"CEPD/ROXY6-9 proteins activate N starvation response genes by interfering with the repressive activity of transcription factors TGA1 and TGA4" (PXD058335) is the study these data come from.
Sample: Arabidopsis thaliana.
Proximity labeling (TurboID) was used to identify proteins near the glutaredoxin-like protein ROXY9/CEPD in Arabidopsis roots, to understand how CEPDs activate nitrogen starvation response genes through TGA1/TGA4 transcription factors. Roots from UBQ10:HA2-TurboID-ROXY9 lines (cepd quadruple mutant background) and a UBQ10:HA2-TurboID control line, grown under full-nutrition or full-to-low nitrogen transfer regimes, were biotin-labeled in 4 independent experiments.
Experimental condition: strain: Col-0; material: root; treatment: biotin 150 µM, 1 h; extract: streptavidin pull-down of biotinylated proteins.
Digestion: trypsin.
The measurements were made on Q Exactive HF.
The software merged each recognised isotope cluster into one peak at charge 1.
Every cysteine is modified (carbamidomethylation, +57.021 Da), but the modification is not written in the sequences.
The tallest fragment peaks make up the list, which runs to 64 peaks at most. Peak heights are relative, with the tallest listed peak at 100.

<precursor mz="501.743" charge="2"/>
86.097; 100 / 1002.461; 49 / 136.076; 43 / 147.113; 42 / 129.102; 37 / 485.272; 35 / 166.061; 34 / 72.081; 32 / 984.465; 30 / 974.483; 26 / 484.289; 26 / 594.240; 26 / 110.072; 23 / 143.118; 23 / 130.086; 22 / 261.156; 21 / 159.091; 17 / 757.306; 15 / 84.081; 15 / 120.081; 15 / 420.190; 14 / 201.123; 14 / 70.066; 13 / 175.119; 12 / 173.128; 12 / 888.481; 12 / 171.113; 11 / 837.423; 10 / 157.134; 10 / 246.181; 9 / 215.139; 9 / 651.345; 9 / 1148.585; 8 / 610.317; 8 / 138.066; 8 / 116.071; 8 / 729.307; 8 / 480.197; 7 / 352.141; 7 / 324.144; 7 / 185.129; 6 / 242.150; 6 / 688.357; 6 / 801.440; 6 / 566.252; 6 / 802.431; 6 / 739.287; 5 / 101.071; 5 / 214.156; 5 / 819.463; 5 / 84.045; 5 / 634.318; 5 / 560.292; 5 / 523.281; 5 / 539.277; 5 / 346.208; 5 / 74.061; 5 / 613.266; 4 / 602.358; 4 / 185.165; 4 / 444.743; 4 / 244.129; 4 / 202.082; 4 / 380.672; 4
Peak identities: 72.081 [V immonium], 84.045 [Q-17 immonium], 84.081 [K-17 immonium], 101.071 [Q immonium], 110.072 [H immonium], 129.102 [y1-18], 130.086 [y1-17], 136.076 [Y immonium], 138.066 [a1], 147.113 [y1], 159.091 [W immonium], 166.061 [b1], 246.181 [y2], 324.144 [a2], 352.141 [b2], 480.197 [b3], 523.281 [y4], 594.240 [b4], 634.318 [y5-17], 651.345 [y5], 729.307 [a5], 739.287 [b5-18], 757.306 [b5], 837.423 [y6]
Proposed sequence: (fo)-HWQNYVK - good
Theoretical neutral mass: 1001.4719 Da
Matched intensity: 42%
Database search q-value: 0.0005
Measured neutral mass: 1001.471 Da